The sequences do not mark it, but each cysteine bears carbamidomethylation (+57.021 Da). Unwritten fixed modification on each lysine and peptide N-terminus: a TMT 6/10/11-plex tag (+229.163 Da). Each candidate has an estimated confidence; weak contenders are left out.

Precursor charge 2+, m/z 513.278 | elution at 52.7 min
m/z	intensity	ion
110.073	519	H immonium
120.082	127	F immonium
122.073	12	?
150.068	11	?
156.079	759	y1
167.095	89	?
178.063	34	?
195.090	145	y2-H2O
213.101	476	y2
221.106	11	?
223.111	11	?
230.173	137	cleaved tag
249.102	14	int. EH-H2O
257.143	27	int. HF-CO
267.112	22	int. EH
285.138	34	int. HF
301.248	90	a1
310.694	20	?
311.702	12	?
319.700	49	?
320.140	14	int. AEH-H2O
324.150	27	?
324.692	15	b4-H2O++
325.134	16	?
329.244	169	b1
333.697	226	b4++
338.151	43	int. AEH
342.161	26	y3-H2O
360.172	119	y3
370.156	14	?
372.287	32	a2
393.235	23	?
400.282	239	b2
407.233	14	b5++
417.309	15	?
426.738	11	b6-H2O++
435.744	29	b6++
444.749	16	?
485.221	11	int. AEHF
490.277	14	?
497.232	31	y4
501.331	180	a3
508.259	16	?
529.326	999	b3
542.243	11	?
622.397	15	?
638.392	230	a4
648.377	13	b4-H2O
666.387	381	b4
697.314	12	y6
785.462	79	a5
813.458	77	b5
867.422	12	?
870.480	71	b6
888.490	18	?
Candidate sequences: {"VAEHFGH": "near certain"}
PTMs: only the fixed ones
Monoisotopic mass: 1024.5293 Da
Explained intensity: 92%
Bond coverage: 6 of 6
Organism: Desulfitobacterium hafniense
Measured neutral mass: 1024.541 Da
Termini: one end was not made by the enzyme
Order not fixed by the main ion series: none

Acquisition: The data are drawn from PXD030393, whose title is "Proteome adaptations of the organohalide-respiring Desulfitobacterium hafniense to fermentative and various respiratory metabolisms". This one is from Desulfitobacterium hafniense DCB-2. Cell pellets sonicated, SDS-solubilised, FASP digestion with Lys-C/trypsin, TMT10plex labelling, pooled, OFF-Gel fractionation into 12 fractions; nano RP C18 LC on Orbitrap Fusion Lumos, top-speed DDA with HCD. Sample conditions: strain: DCB-2; material: cells; extract: OFF-Gel peptide fraction; fraction: 08. Peptides were produced with trypsin as the protease. Instrument: Orbitrap Fusion Lumos, HCD.